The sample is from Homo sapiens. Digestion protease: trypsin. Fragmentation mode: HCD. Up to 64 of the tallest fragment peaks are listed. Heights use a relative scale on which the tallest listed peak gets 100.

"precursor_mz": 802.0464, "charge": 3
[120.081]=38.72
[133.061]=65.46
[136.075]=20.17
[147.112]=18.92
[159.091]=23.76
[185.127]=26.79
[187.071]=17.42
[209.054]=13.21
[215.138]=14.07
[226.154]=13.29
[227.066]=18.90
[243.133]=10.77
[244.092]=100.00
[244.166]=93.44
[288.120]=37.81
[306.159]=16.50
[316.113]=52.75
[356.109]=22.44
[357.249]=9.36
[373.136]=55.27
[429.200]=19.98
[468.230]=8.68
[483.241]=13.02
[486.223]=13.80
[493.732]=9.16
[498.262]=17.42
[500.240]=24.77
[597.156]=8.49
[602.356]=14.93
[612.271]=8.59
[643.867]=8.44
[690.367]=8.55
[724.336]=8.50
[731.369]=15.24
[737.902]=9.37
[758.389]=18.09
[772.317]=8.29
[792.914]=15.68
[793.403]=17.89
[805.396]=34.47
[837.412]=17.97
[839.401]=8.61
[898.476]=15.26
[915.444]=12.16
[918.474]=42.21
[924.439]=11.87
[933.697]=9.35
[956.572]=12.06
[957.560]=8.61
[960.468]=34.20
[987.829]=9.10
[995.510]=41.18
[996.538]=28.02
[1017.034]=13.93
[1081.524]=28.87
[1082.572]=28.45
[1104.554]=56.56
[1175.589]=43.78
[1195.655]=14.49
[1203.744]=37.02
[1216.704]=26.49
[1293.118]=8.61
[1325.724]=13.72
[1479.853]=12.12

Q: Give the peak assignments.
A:
y1 147.112
y2 244.166
y3 357.249
y8 898.476
y9 995.510
y9 2+ 498.262
y10 1082.572
y11 1195.655
y13 2+ 731.369
b2 244.092
b3 373.136
b4 486.223
y2-H2O 226.154
b2-NH3 227.066
b3-NH3 356.109
b4-H2O 468.230
immonium F 120.081
immonium Y 136.075

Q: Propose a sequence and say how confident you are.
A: DQELYFFHELSPGSCFFLPK
Chance of being right: 99%
Other possibilities: n/a

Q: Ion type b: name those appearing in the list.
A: b2, b3 and b4.

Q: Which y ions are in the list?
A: y1, y2, y3, y8, y9, y10, y11 and y13.